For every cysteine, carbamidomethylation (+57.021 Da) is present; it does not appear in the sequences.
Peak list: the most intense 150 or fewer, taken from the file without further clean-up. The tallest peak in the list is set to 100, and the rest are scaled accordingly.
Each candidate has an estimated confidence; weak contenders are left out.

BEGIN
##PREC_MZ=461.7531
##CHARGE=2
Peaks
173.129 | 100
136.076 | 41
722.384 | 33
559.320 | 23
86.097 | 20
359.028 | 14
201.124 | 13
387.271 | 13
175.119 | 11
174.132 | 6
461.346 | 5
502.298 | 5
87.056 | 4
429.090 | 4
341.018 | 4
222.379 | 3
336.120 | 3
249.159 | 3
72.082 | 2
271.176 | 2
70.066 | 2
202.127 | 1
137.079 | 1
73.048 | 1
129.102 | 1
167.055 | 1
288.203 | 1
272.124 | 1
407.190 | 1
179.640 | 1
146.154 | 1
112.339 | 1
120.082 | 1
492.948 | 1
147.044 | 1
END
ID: SLYGDVLR
Confidence in the match: 0.99
Elemental formula: C41H67N11O13; Mass error: -0.4 ppm; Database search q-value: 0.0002; Observed mass: 921.492 Da
Explained peaks:
  72.082 immonium V
  86.097 immonium L/I
  136.076 immonium Y
  137.079 immonium Y M+1
  173.129 a2
  174.132 a2 M+1
  175.119 y1
  201.124 b2
  202.127 b2 M+1
  271.176 y2-NH3
  272.124 internal GDV
  288.203 y2
  336.120 internal YGD
  387.271 y3
  502.298 y4
  559.320 y5
  722.384 y6

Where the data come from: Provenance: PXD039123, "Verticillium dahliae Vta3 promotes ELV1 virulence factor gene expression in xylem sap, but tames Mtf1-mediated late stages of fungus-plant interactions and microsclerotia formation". Sample species: Verticillium dahliae JR2. Mycelium grown 5 days in potato dextrose medium; protein extraction, GFP-Trap agarose pull-down, chloroform-methanol extraction, trypsin digest with RapiGest, StageTip cleanup; nanoLC-MS/MS on Q Exactive HF (HCD), MaxQuant/Perseus label-free analysis. Sample conditions: strain: JR2; material: mycelium; medium: potato dextrose medium; time: 5 days growth; extract: GFP-Trap pull-down eluate. Protein cleavage by trypsin. Spectra were acquired on Q Exactive HF. The software merged each recognised isotope cluster into one peak at charge 1.